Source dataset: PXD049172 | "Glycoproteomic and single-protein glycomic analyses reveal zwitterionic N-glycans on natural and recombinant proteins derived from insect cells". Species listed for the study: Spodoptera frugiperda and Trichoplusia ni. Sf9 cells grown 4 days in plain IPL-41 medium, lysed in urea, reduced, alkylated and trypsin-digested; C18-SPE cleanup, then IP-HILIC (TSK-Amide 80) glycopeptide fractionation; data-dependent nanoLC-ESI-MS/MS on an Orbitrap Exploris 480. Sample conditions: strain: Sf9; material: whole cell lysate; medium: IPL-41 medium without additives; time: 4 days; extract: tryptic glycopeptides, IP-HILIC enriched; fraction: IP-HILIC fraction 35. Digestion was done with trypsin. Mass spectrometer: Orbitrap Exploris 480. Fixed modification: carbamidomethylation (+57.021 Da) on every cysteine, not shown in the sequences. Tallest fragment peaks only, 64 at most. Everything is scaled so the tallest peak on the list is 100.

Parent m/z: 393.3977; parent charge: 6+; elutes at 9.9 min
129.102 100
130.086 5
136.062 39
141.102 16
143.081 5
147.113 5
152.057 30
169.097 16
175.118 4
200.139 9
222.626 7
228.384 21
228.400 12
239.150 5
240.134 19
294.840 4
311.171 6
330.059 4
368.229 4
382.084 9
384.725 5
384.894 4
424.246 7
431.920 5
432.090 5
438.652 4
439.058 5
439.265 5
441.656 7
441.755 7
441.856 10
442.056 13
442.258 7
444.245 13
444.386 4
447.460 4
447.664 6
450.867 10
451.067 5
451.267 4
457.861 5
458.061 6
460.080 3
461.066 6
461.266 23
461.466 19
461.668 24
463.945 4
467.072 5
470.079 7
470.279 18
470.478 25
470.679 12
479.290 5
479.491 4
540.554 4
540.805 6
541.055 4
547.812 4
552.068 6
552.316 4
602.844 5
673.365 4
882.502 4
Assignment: PAAKPAAAKPASAAAAKPAAAKPAEK
Chance of being right: 0.55
Other candidates: something else (0.45)
Identified fragments:
129.102 100 y1-H2O
130.086 5 y1-NH3
136.062 39 n/a
141.102 16 a2
143.081 5 n/a
147.113 5 y1
152.057 30 n/a
169.097 16 b2
175.118 4 n/a
200.139 9 n/a
222.626 7 y4++
228.384 21 n/a
228.400 12 n/a
239.150 5 n/a
240.134 19 b3
294.840 4 y9+++
311.171 6 n/a
330.059 4 n/a
368.229 4 b4
382.084 9 n/a
384.725 5 n/a
384.894 4 y12+++
424.246 7 n/a
431.920 5 n/a
432.090 5 n/a
438.652 4 n/a
439.058 5 n/a
439.265 5 n/a
441.656 7 n/a
441.755 7 y9++
441.856 10 n/a
442.056 13 n/a
442.258 7 y9++ iso1
444.245 13 y4
444.386 4 n/a
447.460 4 n/a
447.664 6 n/a
450.867 10 n/a
451.067 5 n/a
451.267 4 n/a
457.861 5 n/a
458.061 6 n/a
460.080 3 n/a
461.066 6 n/a
461.266 23 y15+++
461.466 19 n/a
461.668 24 n/a
463.945 4 n/a
467.072 5 n/a
470.079 7 n/a
470.279 18 n/a
470.478 25 n/a
470.679 12 n/a
479.290 5 n/a
479.491 4 n/a
540.554 4 n/a
540.805 6 n/a
541.055 4 n/a
547.812 4 n/a
552.068 6 n/a
552.316 4 n/a
602.844 5 n/a
673.365 4 n/a
882.502 4 y9